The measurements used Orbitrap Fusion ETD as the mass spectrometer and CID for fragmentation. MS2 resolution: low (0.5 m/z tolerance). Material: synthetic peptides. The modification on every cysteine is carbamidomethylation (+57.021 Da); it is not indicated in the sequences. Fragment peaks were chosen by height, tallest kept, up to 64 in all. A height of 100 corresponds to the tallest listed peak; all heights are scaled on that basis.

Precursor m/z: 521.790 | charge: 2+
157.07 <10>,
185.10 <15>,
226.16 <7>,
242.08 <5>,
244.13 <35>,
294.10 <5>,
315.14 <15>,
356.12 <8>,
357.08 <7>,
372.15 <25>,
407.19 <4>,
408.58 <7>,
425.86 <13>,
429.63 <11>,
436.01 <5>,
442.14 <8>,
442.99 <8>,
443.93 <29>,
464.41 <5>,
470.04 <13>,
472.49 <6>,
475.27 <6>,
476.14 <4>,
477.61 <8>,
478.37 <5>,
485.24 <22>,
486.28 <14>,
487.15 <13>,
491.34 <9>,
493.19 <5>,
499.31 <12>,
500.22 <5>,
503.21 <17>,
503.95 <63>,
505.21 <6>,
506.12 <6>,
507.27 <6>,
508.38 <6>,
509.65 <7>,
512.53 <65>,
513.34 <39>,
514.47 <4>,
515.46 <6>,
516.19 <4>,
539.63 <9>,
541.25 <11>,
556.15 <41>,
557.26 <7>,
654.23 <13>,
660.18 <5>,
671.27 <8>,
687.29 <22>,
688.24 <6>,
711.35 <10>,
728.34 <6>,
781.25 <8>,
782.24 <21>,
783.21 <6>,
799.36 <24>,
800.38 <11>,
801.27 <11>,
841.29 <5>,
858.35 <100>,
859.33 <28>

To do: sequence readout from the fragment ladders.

A precursor at m/z 521.790 with charge 2+ means a neutral mass of 1041.565 Da.

y ladder (C-terminus first), start = water + proton (19.018):
y2 244.13: +225.11 = a gap that may be K/Q + P (this step gives no order)
y3 315.14: +71.01 = A
y4 372.15: +57.01 = G
y5 485.24: +113.09 = L/I
y6 556.15: +70.91 = A
y7 687.29: +131.14 = M
y8 801.27: +113.98 = N
y9 858.35: +57.08 = G
Last y ion to whole peptide (MH+): 184.22 = a gap that may be A + L/I, or P + S (this step gives no order)

b series read N-terminus first; origin at a proton (1.007):
b2 185.10: +184.09 = a gap that may be A + L/I, or P + S (this step gives no order)
b3 242.08: +56.98 = G
b4 356.12: +114.04 = N
b(n) 671.27: +315.15 = a gap that may be E + W (this step gives no order)
b(n) 728.34: +57.07 = G
b(n) 799.36: +71.02 = A
End of the b ladder to MH+ - H2O: 225.20 = a gap that may be K/Q + P (this step gives no order)

Reading, N- to C-terminus: (184.09 Da)GNMALGA(225.11 Da) (unresolved stretches are given as masses). I and L are not distinguished.

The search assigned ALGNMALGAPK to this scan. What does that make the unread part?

AL weighs 184.121, for the gap of 184.09.
PK weighs 225.148, for the gap of 225.11.
Peptide mass: 1041.564 Da (calculated).

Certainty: 0.99
Peak annotations:
* 157.07 = a2
* 185.10 = b2
* 226.16 = y2-H2O
* 242.08 = b3
* 244.13 = y2
* 315.14 = y3
* 356.12 = b4
* 372.15 = y4
* 429.63 = y9++
* 485.24 = y5
* 512.53 = precursor-H2O++
* 541.25 = b6-NH3
* 556.15 = y6
* 557.26 = y6 M+1
* 654.23 = b7-NH3
* 671.27 = b7
* 687.29 = y7
* 688.24 = y7 M+1
* 711.35 = b8-NH3
* 728.34 = b8
* 781.25 = b9-H2O
* 782.24 = b9-NH3
* 783.21 = b9-NH3 M+1
* 799.36 = b9
* 800.38 = b9 M+1
* 801.27 = y8
* 841.29 = y9-NH3
* 858.35 = y9
* 859.33 = y9 M+1